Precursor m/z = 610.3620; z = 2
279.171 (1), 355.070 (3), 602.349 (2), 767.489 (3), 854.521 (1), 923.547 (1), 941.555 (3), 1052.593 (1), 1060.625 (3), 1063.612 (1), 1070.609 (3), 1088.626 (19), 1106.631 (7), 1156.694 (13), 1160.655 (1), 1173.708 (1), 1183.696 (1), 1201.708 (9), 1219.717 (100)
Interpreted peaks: 279.171 [y2 +FL], 1063.612 [y9], 767.489 [b6], 854.521 [b7 +S], 941.555 [b8 +S], 1088.626 [b9 +F], 923.547 [b8-18], 1070.609 [b9-18], 1060.625 [a9], 1219.717 [parent]
Likeliest peptide: RPKKEKSSFL, 99%
Elemental formula: C55H94N16O15
Theoretical neutral mass: 1218.7085 Da
Precursor error: +0.8 ppm
Matched intensity: 78%
Cleavages seen: 5 of 9
Protein match: E3 ubiquitin-protein ligase MYCBP2 (MYCBP2, O75592)
Measured neutral mass: 1218.709 Da
Order not fixed by the main ion series: P2-K6

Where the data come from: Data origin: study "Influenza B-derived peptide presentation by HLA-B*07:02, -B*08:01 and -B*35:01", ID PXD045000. Species of origin: Homo sapiens. Sample details: strain: C1R.B*07:02; material: B-lymphoblastoid cells; genotype: transfected with HLA-B*07:02; treatment: uninfected; extract: HLA class I peptides immunopurified with W6/32 antibody; fraction: pool 4. Protease: none. Recorded on Q Exactive.